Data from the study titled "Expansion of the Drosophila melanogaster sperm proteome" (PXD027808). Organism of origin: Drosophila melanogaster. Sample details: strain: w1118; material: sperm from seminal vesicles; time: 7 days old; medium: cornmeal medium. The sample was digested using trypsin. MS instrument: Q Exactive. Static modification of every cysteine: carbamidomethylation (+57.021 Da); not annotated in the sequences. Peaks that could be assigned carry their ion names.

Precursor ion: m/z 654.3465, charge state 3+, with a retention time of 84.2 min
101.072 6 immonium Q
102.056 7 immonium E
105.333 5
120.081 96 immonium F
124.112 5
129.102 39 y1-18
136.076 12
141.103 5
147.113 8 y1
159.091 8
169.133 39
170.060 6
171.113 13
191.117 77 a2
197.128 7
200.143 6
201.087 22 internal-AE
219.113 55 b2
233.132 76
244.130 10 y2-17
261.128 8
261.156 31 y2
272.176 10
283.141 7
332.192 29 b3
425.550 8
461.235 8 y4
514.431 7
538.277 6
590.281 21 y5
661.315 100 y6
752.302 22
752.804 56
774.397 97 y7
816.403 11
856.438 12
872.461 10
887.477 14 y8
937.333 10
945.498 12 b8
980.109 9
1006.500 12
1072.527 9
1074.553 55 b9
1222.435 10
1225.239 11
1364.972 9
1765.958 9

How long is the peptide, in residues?
It has 17 residues.

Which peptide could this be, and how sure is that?
AFIDKELQEILAEEANK
How sure: confident

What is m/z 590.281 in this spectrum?
That's y5 at m/z 590.281, in other words the last 5 residues (EEANK), charge 1+.